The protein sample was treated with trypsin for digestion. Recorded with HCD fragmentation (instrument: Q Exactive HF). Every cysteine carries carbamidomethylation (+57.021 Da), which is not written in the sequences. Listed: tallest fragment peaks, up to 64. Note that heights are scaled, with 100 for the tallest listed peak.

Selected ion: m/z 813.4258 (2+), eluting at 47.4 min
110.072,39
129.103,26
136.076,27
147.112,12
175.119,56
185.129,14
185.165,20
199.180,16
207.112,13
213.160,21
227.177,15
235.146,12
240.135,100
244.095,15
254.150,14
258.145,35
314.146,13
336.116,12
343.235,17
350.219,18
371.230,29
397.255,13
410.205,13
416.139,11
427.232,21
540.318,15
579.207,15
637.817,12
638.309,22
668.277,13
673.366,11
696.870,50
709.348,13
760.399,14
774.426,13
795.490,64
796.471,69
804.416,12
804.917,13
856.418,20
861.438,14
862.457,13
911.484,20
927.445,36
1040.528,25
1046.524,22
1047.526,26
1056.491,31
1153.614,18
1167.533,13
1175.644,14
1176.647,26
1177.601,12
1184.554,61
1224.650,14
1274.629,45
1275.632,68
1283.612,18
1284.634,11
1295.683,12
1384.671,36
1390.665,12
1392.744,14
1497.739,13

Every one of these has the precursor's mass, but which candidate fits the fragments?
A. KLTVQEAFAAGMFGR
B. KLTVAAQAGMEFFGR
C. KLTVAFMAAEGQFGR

Result: A, KLTVQEAFAAGMFGR. The b and y ions that match come to 11 for A, 6 for B and 6 for C.

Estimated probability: 0.99
Fragment matches: 175.119 is y1+, 343.235 is b3+, 638.309 is y6+, 709.348 is y7+, 804.416 is parent-H2O++, 804.917 is parent-NH3++, 856.418 is y8+, 927.445 is y9+, 1056.491 is y10+, 1167.533 is y11-NH3+, 1184.554 is y11+, 1283.612 is y12+, 1384.671 is y13+, 1497.739 is y14+
Likely also present: ASVLIVYGDQDPMGQTSFEHLK [z=3] - 147.112 is y1+, 258.145 is b3+, 371.230 is b4+, 397.255 is y3+, 673.366 is y5+, 760.399 is y6+, 1046.524 is y9+, 1274.629 is y11+